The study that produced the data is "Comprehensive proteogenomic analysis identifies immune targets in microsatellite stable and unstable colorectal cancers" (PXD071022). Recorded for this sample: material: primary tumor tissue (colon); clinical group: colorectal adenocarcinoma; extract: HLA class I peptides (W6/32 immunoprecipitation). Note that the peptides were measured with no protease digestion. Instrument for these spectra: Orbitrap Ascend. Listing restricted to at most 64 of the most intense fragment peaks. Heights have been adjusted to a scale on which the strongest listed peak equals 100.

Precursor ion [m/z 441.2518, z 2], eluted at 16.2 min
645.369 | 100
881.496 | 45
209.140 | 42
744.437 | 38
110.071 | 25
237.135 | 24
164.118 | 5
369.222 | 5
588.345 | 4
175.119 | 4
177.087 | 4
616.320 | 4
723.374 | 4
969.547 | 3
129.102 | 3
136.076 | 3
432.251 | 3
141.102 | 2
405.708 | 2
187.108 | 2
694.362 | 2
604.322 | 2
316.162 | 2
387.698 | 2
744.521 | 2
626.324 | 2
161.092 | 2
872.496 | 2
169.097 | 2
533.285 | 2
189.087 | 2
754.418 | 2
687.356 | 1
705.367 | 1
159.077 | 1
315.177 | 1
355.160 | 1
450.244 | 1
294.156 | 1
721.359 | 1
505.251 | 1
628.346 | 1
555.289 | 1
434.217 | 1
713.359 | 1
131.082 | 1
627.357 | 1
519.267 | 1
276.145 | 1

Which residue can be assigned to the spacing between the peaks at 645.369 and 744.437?
Delta = 99.068; match: valine (V) (residue mass 99.068).

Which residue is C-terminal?
Arginine, written R.

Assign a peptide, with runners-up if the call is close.
HVGGVVSAR
Confidence: very high
Next best: -

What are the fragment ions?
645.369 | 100 y7
881.496 | 45 prec
209.140 | 42 a2
744.437 | 38 y8
110.071 | 25 imm H
237.135 | 24 b2
164.118 | 5 unassigned
369.222 | 5 unassigned
588.345 | 4 y6
175.119 | 4 y1
177.087 | 4 unassigned
616.320 | 4 unassigned
723.374 | 4 unassigned
969.547 | 3 unassigned
129.102 | 3 unassigned
136.076 | 3 unassigned
432.251 | 3 unassigned
141.102 | 2 unassigned
405.708 | 2 unassigned
187.108 | 2 VS internal
694.362 | 2 unassigned
604.322 | 2 unassigned
316.162 | 2 y3-NH3
387.698 | 2 unassigned
744.521 | 2 unassigned
626.324 | 2 unassigned
161.092 | 2 unassigned
872.496 | 2 unassigned
169.097 | 2 VS-H2O internal
533.285 | 2 unassigned
189.087 | 2 unassigned
754.418 | 2 unassigned
687.356 | 1 unassigned
705.367 | 1 unassigned
159.077 | 1 SA internal
315.177 | 1 y3-H2O
355.160 | 1 unassigned
450.244 | 1 b5
294.156 | 1 b3
721.359 | 1 unassigned
505.251 | 1 unassigned
628.346 | 1 y7-NH3
555.289 | 1 unassigned
434.217 | 1 unassigned
713.359 | 1 unassigned
131.082 | 1 SA-CO internal
627.357 | 1 y7-H2O
519.267 | 1 unassigned
276.145 | 1 b3-H2O

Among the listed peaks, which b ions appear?
b2, b3 and b5.

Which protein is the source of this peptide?
C2 domain-containing protein 5 (C2CD5, Q86YS7), residues 363 to 371.

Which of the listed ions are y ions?
y1, y6, y7 and y8.

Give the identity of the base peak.
The ion at m/z 645.369 is y7, corresponding to the last 7 residues (GGVVSAR), charge 1+.